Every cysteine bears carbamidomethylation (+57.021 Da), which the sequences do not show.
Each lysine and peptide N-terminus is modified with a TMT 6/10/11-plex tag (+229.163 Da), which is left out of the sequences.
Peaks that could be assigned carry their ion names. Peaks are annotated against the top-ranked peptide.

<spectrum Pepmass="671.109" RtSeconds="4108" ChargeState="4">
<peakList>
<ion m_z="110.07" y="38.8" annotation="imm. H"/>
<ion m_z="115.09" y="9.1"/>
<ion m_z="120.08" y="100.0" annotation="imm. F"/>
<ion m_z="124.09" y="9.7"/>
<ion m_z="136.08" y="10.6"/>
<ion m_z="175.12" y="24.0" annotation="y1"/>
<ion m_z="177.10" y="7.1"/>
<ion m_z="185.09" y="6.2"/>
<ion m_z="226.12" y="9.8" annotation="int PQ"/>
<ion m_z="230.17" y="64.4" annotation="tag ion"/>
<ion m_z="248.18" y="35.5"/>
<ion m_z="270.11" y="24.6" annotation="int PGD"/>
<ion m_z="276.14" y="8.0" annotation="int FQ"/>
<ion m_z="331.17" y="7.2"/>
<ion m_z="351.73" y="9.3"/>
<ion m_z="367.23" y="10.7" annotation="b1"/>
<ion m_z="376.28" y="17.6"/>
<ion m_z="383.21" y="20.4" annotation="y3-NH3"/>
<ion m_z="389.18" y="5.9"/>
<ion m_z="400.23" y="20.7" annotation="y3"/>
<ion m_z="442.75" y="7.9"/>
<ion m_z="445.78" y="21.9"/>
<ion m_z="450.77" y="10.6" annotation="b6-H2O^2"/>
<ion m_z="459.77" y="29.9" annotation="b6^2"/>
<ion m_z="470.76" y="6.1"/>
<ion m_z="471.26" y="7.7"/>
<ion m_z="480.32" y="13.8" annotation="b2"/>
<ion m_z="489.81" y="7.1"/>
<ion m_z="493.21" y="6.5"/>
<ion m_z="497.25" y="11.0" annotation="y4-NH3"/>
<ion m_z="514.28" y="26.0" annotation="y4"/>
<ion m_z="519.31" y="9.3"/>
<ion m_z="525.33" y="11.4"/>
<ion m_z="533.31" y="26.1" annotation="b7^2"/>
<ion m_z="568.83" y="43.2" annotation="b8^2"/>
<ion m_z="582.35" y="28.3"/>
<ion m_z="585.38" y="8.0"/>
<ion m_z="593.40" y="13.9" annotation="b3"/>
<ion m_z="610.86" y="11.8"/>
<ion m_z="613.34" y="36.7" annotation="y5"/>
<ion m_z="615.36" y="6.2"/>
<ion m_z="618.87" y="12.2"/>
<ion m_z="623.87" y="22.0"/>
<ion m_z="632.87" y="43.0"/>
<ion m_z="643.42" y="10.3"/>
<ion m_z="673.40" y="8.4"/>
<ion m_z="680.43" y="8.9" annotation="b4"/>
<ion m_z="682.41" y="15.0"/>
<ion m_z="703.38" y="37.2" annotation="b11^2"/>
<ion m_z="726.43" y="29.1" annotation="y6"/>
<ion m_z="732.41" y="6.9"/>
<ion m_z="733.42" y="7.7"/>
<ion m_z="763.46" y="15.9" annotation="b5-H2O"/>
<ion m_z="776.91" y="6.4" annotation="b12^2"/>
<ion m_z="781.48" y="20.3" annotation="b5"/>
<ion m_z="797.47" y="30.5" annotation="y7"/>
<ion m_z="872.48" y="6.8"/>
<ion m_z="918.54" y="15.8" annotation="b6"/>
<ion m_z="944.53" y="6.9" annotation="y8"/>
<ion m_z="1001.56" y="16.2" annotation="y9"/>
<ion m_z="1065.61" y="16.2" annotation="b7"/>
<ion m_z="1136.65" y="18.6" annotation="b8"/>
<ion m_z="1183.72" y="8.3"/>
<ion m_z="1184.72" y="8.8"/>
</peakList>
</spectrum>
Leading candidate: HLISTHFAPGDFQGFALVNPQR
P(correct): 99%
Modifications: only the fixed ones
Formula: C121[13C]4H186N33[15N]O32
Theoretical neutral mass: 2680.4077 Da
Backbone bonds with an ion: 18 of 21
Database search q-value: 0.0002

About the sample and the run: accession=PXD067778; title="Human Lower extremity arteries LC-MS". The analysed material came from Homo sapiens. Sample conditions: material: lower extremity artery. Peptides were produced with trypsin as the protease. Spectra were acquired by HCD fragmentation; the instrument was TripleTOF 5600.